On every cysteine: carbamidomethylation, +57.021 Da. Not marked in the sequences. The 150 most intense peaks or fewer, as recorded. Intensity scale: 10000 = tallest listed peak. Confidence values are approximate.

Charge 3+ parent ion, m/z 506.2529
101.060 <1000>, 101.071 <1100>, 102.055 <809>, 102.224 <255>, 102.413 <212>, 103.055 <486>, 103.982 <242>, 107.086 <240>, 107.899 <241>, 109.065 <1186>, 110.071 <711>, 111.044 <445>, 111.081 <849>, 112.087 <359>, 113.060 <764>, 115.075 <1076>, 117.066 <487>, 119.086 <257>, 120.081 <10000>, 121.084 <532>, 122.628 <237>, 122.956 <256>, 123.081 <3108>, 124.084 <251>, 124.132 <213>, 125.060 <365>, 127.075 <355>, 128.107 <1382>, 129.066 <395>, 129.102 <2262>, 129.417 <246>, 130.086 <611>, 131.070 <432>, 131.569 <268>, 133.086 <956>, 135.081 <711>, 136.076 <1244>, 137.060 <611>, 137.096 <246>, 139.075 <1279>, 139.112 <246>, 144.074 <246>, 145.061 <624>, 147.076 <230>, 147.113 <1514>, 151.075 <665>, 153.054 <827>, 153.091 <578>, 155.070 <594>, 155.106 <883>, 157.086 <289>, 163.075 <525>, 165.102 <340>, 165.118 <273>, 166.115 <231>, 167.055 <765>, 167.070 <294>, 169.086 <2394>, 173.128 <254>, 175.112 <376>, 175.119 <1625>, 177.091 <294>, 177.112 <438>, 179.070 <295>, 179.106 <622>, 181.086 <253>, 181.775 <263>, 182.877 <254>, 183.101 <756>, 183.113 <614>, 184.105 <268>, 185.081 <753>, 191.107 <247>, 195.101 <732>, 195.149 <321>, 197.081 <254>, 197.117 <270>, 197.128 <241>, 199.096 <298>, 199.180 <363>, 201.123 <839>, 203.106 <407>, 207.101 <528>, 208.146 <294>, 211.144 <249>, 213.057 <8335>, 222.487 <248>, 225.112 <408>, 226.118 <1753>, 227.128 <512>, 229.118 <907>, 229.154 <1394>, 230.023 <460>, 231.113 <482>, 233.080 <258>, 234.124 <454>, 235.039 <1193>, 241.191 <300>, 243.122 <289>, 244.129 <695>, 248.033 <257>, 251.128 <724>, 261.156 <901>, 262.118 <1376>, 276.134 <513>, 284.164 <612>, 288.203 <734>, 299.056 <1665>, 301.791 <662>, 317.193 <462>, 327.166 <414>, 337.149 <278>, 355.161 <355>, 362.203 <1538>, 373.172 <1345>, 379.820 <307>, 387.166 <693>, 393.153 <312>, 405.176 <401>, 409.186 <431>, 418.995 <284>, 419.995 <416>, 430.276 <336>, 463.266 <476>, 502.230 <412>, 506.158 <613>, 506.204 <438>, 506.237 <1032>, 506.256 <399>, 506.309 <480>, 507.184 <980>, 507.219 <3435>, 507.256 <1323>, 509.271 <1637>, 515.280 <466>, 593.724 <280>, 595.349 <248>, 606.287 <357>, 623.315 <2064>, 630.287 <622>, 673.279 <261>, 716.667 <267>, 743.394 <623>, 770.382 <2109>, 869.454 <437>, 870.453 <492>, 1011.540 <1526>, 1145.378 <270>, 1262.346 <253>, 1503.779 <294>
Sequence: GSVEFQVFNFTNK [confident]
Modifications: none
Precursor error: +0.7 ppm
Cleavages seen: 10 of 12
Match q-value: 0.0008
Order not fixed by the main ion series: G1-S2, F5-Q6
Assignments: y1 = 147.113, y2 = 261.156, y3 = 362.203, y4 = 509.271, y5 = 623.315, y6 = 770.382, y7 = 869.454, b2 = 145.061, b3 = 244.129, b4 = 373.172, y1-H2O = 129.102, y1-NH3 = 130.086, y5-NH3 = 606.287, b3-H2O = 226.118, b4-H2O = 355.161, b5-H2O = 502.230, b6-H2O = 630.287, a2 = 117.066, prec^3 = 506.256, int(EFQ-H2O) = 387.166, int(EFQ) = 405.176, int(FNF) = 409.186, imm. Q = 101.071, imm. E = 102.055, imm. F = 120.081, imm. F M+1 = 121.084

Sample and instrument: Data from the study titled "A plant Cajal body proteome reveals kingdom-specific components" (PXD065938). The sample was prepared from Nicotiana benthamiana. Experimental condition: material: leaf; extract: streptavidin-enriched biotinylated proteins; treatment: biotin labelling; method: Q Exactive HF, top7; pooled peak list. The digest was prepared with trypsin. Multiply charged fragments may be listed at their singly charged m/z, since the data were charge-deconvoluted.